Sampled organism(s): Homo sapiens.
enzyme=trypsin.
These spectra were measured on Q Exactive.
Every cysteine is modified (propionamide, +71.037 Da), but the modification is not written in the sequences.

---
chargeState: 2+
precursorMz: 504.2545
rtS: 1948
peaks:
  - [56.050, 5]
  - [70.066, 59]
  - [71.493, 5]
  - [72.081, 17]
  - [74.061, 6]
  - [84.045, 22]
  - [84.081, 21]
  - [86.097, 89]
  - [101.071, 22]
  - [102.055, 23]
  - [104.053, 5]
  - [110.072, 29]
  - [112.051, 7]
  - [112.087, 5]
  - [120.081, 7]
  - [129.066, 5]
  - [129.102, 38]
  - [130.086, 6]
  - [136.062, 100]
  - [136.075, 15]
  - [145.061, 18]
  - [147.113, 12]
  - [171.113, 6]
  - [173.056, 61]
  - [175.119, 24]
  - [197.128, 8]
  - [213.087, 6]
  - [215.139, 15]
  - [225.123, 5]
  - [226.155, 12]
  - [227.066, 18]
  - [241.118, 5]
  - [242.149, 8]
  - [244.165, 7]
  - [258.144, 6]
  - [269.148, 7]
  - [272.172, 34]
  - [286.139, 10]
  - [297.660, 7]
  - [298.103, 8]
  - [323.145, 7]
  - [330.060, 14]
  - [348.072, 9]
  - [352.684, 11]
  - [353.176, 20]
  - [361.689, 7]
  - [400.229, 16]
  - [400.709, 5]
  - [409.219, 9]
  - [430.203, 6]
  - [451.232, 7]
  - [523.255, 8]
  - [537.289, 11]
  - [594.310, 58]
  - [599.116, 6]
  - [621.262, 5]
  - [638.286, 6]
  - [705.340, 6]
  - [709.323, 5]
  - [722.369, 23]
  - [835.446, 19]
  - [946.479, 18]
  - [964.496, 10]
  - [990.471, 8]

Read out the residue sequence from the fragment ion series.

The precursor's neutral mass is 1006.494 Da, given m/z 504.2545 and charge 2+.

Reading from the C-terminal end, the y series starts at water plus a proton (19.018):
y1 175.119: +156.101 = R
y2 272.172: +97.053 = P
y3 400.229: +128.057 = Q
y4 537.289: +137.060 = H
y5 594.310: +57.021 = G
y6 722.369: +128.059 = Q
y7 835.446: +113.077 = L/I
MH+ exceeds the last y ion by 172.06, corresponding to possibly D + G (order not shown)

b ions: N-terminus first, starting mass one proton (1.007):
b 173.056: +172.049 = possibly D + G (order not shown)
b 286.139: +113.083 = L/I

Sequence with mass gaps: [gap 172.049]LQGHQPR. Mass does not tell L from I, so L stands for either.

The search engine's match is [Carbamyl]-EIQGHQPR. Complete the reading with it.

Gap 172.049 -> [Carbamyl]-E (172.048)
Calculated mass 1006.494 Da; observed 1006.494 Da.

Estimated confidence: 90%
Fragment matches:
- L/I immonium, 86.097
- b1+, 173.056
- P immonium, 70.066
- y5+, 594.310
- y2+, 272.172
- H immonium, 110.072
- y1+, 175.119
- E immonium, 102.055
- y6+, 722.369
- Q immonium, 101.071
- E-H2O immonium, 84.045
- y6-NH3++, 353.176
- y7+, 835.446
- a1+, 145.061
- y3+, 400.229
- y4+, 537.289
- b2+, 286.139
- IQ internal, 242.149
- y4++, 269.148
- QGH internal, 323.145
- y6++, 361.689
- y5++, 297.660
- a2+, 258.144
- y6-NH3+, 705.340
- R-NH3 immonium, 112.087